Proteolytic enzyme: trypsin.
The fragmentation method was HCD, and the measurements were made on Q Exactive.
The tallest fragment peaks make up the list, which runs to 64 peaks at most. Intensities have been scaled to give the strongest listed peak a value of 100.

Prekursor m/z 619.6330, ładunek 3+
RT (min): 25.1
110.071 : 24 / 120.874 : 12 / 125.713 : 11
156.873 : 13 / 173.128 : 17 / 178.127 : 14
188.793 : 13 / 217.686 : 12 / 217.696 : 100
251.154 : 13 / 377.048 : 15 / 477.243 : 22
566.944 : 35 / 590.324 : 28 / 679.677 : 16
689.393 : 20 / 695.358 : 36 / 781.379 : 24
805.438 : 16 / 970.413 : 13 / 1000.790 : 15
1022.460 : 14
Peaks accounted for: 477.243 is y5 | 590.324 is y6 +I | 689.393 is y7 +V | 695.358 is y14^2 | 781.379 is y16^2 +GD | 566.944 is y17^3 +H | 110.071 is Imm-H
Leading candidate: SAHGDSRDGDAVVISSGAR (good, 90%)
PTMs: none
Elemental formula: C73H121N27O30
Error: -0.1 ppm
Intensity explained: 39%
Cleavages seen: 6 of 18
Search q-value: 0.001